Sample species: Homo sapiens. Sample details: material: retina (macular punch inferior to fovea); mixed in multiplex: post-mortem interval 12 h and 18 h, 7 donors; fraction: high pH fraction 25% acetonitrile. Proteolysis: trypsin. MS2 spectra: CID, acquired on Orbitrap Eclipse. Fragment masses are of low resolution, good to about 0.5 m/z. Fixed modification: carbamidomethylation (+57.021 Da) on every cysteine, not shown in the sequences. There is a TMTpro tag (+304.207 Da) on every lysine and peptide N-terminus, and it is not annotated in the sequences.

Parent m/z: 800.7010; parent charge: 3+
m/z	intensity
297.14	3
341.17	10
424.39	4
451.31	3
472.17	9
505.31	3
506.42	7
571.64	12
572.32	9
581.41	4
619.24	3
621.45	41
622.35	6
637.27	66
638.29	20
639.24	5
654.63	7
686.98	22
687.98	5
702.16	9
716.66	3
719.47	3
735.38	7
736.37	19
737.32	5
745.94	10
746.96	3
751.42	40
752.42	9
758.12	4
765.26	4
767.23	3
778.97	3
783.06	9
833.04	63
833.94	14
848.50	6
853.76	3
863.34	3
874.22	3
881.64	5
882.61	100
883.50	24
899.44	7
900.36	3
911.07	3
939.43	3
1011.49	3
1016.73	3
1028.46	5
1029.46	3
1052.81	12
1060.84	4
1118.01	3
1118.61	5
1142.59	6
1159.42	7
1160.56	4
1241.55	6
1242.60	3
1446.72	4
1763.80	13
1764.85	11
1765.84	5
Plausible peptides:
  DNSNLYMVMEYVPGGEMF: 0.99
Modified residues: only the fixed ones | Molecular formula: C100[13C]7H159N21[15N]2O33S3 | Theoretical neutral mass: 2399.0808 Da | Precursor mass error: +0.1 ppm | Share of listed intensity explained: 68% | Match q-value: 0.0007 | Precursor neutral mass: 2399.081 Da | Residues the ladder does not order: D1-N4, P13-E16
Fragment annotation:
  882.61 b12 2+
  637.27 y6
  833.04 b11 2+
  621.45 b3 or b8 2+
  751.42 b10 2+
  686.98 b9 2+
  638.29 y6 13C
  736.37 y7
  1763.80 b12
  1052.81 b16 2+
  1764.85 b12 13C
  735.38 b4
  899.44 y8
  1159.42 y10
  1241.55 b8
  1142.59 b7
  848.50 b5
  737.32 y7 13C
  1028.46 y9
  1160.56 y10 13C
  1242.60 b8 13C
  1011.49 b6
  900.36 y8 13C
  1118.01 b17 2+
  619.24 y6-H2O
  1029.46 y9 13C
  297.14 y2